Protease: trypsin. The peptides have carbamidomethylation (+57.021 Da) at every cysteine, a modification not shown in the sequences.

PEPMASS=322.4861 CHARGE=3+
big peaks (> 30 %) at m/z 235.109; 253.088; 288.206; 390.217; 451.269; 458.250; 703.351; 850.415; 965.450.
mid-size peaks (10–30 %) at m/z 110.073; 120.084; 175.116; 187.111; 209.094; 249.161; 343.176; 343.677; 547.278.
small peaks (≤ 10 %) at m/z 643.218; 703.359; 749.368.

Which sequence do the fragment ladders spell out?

The precursor has m/z 322.4861 and charge 3+, which gives a neutral mass of 964.436 Da.

In the y series, reading runs from the C-terminus and begins at water plus a proton (19.018):
y1 175.116: +156.098 = R
y2 288.206: +113.090 = L/I
y3 451.269: +163.063 = Y
y5 703.351: +252.082 = a mass that would fit D + H
y6 850.415: +147.064 = F
Intact peptide (MH+) less the final y ion: 115.03 = D

That gives DF[252.082 Da]YLR; these steps do not settle the rest. L is written for L/I.

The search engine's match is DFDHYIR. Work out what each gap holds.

The gap of 252.082 is DH, calculated 252.086.
Its calculated mass is 964.440 Da, and the precursor gives 964.436.

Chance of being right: 99%
Interpreted peaks: 110.073 (immonium H) | 175.116 (y1) | 235.109 (a2) | 253.088 (internal DH) | 288.206 (y2) | 343.176 (y5-H2O²⁺) | 343.677 (y5-NH3²⁺) | 451.269 (y3) | 703.351 (y5) | 850.415 (y6) | 965.450 (precursor)